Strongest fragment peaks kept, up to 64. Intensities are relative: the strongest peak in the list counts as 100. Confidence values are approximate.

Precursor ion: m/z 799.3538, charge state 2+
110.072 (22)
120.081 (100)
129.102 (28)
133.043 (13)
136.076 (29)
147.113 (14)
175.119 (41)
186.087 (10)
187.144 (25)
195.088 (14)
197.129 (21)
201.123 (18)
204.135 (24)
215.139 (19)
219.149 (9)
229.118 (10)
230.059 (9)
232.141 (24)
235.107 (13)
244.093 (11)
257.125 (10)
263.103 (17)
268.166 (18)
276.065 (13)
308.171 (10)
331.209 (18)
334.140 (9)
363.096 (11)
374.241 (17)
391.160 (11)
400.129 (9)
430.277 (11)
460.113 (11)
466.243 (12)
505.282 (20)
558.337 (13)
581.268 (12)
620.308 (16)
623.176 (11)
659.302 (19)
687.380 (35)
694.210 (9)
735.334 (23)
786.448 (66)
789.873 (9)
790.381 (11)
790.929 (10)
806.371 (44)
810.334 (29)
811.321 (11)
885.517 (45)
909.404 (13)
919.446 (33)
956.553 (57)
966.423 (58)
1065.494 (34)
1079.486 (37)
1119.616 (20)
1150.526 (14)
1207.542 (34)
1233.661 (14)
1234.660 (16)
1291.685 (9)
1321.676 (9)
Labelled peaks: 147.113 [y_1 +K]; 204.135 [y_2 +G]; 374.241 [y_4 +GL]; 505.282 [y_5 +M]; 620.308 [y_6 +D]; 735.334 [y_7 +D]; 806.371 [y_8 +A]; 919.446 [y_9 +L]; 1079.486 [y_10 +C(cam)]; 1150.526 [y_11 +A]; 1207.542 [y_12 +G]; 263.103 [b_2 +FD]; 391.160 [b_3 +Q]; 129.102 [y_1-H2O]; 659.302 [y_13-H2O++]; 235.107 [a_2]; 257.125 [internal QGA]; 120.081 [Imm-F]; 133.043 [Imm-C(cam)]
Leading candidate: FDQGAC(cam)LADDMGLGK (confidence 99%)
PTMs: carbamidomethylation on C6; Molecular formula: C66H104N18O24S2; Calculated monoisotopic mass: 1596.6912 Da; Error: +1.1 ppm; Matched intensity: 36%; Cleavages seen: 12 of 14; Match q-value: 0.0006; Measured neutral mass: 1596.693 Da

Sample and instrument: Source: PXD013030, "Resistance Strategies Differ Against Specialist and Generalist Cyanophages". Sample details: organism: Synechococcus; treatment: cyanophage infection. Digestion protease: trypsin. Acquisition details: instrument Q Exactive, fragmentation HCD.